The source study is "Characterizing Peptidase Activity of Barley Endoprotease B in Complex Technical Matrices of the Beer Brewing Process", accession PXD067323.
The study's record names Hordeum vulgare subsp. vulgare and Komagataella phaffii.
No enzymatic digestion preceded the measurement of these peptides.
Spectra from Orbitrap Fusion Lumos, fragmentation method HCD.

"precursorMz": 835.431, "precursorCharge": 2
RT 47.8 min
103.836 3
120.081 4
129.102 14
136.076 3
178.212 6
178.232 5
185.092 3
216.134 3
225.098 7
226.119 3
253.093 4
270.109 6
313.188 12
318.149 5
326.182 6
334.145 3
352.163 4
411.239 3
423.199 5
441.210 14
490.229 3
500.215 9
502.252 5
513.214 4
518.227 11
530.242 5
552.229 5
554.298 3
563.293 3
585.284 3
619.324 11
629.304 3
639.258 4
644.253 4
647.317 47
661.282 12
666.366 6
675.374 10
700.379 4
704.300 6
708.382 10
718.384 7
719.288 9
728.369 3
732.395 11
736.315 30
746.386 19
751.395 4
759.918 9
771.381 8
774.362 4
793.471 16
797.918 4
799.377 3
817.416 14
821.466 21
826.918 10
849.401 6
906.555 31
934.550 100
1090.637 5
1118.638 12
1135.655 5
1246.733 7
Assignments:
m/z 552.229: y4
m/z 639.258: y5 +S
m/z 736.315: y6 +P
m/z 849.401: y7 +L
m/z 708.382: b6
m/z 821.466: b7 +I
m/z 411.239: b7^2
m/z 934.550: b8 +L
m/z 1118.638: b10 +PS
m/z 1246.733: b11 +K
m/z 719.288: y6-NH3
m/z 563.293: b5-NH3
m/z 793.471: a7
m/z 906.555: a8
m/z 1090.637: a10
m/z 826.918: p-NH3^2
m/z 313.188: internal-AQI
Putative peptide: [Gln->pyro-Glu]-QIQRAQILPSKC[Carbamidomethyl]NM
Probability: 0.90
Formula: C70H120N22O21S2 | Bond coverage: 6 of 13 | Order taken from the database: Q1-Q6, C12-M14